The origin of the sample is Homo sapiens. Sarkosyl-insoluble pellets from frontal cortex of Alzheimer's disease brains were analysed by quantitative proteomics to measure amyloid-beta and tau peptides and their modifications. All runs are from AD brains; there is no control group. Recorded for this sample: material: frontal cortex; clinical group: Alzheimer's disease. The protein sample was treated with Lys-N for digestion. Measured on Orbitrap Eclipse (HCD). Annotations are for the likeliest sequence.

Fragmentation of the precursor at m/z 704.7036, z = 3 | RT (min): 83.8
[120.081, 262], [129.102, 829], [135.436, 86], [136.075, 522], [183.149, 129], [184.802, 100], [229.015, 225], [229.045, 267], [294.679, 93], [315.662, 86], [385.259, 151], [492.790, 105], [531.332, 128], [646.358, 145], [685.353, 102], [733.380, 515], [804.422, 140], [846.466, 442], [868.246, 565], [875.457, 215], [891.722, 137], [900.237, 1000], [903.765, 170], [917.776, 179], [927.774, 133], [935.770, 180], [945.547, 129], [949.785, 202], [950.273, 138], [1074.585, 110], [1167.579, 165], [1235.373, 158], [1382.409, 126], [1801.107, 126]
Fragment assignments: 120.081 = Imm-F, 136.075 = Imm-Y, 385.259 = y3-NH3, 531.332 = y4, 646.358 = y5, 733.380 = y6, 804.422 = b7, 846.466 = y7, 875.457 = b8, 945.547 = y8, 1074.585 = y9, 1167.579 = b10
ID: KFSQLAEAYEVLSDEVKR
Estimated confidence: 0.90
Mods: none | Formula: C94H150N24O31 | Mass error: -0.4 ppm | Bonds covered: 8 of 17 | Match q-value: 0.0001 | Source protein: DnaJ homolog subfamily A member 3, mitochondrial (DNAJA3, Q96EY1) | Protein positions: 134-151 | Organism: Homo sapiens | Measured neutral mass: 2111.089 Da | Stretches of unproven order: K1-E7, E15-R18